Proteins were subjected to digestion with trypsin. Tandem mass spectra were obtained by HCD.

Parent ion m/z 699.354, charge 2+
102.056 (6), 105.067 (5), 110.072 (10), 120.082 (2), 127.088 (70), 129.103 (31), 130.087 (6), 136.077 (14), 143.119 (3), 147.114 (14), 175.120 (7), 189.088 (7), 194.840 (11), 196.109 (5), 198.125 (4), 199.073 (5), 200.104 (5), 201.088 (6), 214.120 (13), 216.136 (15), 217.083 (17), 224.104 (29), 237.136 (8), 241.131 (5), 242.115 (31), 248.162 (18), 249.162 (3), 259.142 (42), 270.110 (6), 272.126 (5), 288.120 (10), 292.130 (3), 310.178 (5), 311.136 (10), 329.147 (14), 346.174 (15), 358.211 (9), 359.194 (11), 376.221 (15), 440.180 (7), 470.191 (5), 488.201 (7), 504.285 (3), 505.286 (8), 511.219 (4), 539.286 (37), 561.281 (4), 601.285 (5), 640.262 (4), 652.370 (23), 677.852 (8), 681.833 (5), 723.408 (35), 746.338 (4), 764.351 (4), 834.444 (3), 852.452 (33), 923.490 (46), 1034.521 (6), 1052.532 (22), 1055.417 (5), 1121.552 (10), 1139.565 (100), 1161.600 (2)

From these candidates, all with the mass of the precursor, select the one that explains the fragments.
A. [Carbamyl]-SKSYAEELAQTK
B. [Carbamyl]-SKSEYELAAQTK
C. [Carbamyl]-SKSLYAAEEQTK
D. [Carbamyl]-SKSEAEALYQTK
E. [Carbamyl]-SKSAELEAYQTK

Answer: D, [Carbamyl]-SKSEAEALYQTK. A count of matched b and y ions gives 7 for A, 8 for B, 7 for C, 13 for D and 9 for E.

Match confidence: 90%
Competing matches: SK[Carbamyl]SEAEALYQTK, probability 10%
Peak identities, taking the likeliest candidate: imm(E) (102.056), y1-H2O (129.103), y1-NH3 (130.087), imm(Y) (136.077), y1 (147.114), internal SE-CO (189.088), internal KS-H2O (198.125), internal SE-H2O (199.073), internal EA (201.088), internal KS (216.136), internal SE (217.083), b2-H2O (241.131), b2-NH3 (242.115), y2 (248.162), b2 (259.142), internal SEA-H2O (270.110), internal AEA (272.126), internal SEA (288.120), internal YQ (292.130), b3-NH3 (329.147), b3 (346.174), y3-H2O (358.211), y3-NH3 (359.194), y3 (376.221), y4 (539.286), y10-H2O^2 (561.281), y5 (652.370), y6 (723.408), b7 (746.338), y7-H2O (834.444), y7 (852.452), y8 (923.490), y9-H2O (1034.521), y9 (1052.532), y10-H2O (1121.552), y10 (1139.565)